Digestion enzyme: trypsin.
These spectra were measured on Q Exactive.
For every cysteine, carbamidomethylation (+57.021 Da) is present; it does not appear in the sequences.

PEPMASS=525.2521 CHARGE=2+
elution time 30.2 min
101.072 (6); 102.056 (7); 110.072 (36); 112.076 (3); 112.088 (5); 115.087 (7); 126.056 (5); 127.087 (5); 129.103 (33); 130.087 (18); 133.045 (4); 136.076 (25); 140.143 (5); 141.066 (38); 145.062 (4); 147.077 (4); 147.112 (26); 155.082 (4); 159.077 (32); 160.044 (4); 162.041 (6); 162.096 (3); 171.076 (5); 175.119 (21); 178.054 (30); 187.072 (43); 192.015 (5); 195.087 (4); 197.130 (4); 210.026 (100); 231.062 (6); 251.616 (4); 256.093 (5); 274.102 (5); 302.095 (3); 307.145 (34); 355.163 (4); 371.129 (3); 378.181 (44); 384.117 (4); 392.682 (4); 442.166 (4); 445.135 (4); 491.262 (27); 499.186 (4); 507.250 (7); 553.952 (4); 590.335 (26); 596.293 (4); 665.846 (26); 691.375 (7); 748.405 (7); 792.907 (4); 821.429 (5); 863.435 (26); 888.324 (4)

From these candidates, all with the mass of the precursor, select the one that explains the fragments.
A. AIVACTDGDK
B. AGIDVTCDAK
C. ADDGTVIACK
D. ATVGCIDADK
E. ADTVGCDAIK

The answer is C. b and y ions matched in the spectrum: 1 for A, 1 for B, 10 for C, 1 for D and 3 for E.

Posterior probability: 99%
Explained peaks: 147.112 (y1) | 307.145 (y2) | 378.181 (y3) | 491.262 (y4) | 590.335 (y5) | 691.375 (y6) | 748.405 (y7) | 863.435 (y8) | 187.072 (b2) | 302.095 (b3) | 129.103 (y1-H2O) | 130.087 (y1-NH3) | 159.077 (a2) | 274.102 (a3) | 133.045 (immonium C(cam))